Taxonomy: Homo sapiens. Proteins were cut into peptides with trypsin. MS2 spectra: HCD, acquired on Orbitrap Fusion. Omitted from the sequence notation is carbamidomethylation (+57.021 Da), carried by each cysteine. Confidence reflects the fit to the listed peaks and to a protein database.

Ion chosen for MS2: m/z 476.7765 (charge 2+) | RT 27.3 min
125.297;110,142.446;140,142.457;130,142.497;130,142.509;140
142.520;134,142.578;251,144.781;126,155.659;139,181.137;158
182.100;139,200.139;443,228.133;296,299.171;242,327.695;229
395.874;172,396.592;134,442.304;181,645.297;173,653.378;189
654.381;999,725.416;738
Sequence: NLAPDEK(+4.03)R(+6.02) [98%]
Mass error: +0.2 ppm; Cleavages seen: 4 of 7; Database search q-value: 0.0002; From protein: Luc7-like protein 3 (LUC7L3, O95232); Protein positions: 17-24; Neutral mass: 951.538 Da; Stretches of unproven order: N1-L2, P4-D5, E6-K7
Assigned peaks:
181.137: y1+
442.304: y3+
654.381: y5+
327.695: y5++
725.416: y6+
228.133: b2+
299.171: b3+
200.139: a2+